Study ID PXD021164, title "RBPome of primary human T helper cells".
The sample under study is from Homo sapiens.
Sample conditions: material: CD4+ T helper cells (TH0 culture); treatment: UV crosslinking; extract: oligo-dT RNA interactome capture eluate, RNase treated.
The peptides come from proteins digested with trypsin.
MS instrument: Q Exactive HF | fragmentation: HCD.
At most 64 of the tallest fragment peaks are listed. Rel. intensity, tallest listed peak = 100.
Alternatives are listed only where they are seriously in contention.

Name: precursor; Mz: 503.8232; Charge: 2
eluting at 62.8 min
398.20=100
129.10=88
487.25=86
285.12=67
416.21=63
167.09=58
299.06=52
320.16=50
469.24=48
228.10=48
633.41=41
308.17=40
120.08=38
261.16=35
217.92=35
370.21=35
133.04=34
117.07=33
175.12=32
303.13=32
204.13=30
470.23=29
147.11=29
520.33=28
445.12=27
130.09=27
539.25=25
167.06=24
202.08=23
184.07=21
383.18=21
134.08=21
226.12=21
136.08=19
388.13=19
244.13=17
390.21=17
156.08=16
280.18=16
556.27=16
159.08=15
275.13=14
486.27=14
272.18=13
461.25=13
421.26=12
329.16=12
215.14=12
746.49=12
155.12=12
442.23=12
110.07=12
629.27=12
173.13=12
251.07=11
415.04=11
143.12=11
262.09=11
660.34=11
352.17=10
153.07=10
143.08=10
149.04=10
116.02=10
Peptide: H(cam)LIVLINK, fair
Observed mass: 1005.632 Da
Matched peaks:
398.20=100 = none
129.10=88 = y1-H2O
487.25=86 = none
285.12=67 = none
416.21=63 = none
167.09=58 = a1
299.06=52 = none
320.16=50 = none
469.24=48 = none
228.10=48 = none
633.41=41 = b5
308.17=40 = b2
120.08=38 = none
261.16=35 = y2
217.92=35 = none
370.21=35 = none
133.04=34 = none
117.07=33 = none
175.12=32 = none
303.13=32 = none
204.13=30 = none
470.23=29 = none
147.11=29 = y1
520.33=28 = b4
445.12=27 = none
130.09=27 = y1-NH3
539.25=25 = none
167.06=24 = none
202.08=23 = none
184.07=21 = none
383.18=21 = none
134.08=21 = none
226.12=21 = none
136.08=19 = none
388.13=19 = none
244.13=17 = y2-NH3
390.21=17 = none
156.08=16 = none
280.18=16 = a2
556.27=16 = none
159.08=15 = none
275.13=14 = none
486.27=14 = none
272.18=13 = none
461.25=13 = none
421.26=12 = b3
329.16=12 = none
215.14=12 = none
746.49=12 = b6
155.12=12 = none
442.23=12 = none
110.07=12 = imm(H)
629.27=12 = none
173.13=12 = none
251.07=11 = none
415.04=11 = none
143.12=11 = none
262.09=11 = none
660.34=11 = none
352.17=10 = none
153.07=10 = none
143.08=10 = none
149.04=10 = none
116.02=10 = none